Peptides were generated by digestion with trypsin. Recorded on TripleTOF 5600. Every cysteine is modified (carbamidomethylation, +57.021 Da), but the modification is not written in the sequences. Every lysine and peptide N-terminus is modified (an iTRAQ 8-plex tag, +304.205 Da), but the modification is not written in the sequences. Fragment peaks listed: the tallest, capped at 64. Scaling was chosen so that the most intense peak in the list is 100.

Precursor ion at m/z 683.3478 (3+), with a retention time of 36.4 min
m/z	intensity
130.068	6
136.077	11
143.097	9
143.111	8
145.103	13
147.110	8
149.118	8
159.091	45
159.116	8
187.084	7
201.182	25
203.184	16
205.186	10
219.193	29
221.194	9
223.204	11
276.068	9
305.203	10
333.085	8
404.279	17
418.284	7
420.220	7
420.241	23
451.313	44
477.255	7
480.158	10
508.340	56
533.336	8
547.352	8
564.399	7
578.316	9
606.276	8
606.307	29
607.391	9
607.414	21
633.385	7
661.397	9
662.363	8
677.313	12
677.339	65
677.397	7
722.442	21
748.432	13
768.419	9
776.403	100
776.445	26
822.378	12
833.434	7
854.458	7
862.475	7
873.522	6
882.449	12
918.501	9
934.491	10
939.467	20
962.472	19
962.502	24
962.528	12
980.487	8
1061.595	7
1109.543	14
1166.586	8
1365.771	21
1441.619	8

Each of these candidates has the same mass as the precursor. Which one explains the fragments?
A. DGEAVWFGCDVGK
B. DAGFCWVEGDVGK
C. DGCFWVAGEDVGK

A, i.e. DGEAVWFGCDVGK. Compare the matched b and y ions: 14 for A, 7 for B and 7 for C.

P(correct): 0.99
Annotated peaks:
  159.09 imm W
  333.09 GCD internal
  420.24 b1
  451.31 y1
  477.26 b2
  480.16 FGCD internal
  508.34 y2
  578.32 a3
  606.31 b3
  607.41 y3
  677.34 b4
  722.44 y4
  776.40 b5
  882.45 y5
  934.49 a6
  962.50 b6
  1109.54 b7
  1166.59 b8
  1441.62 b10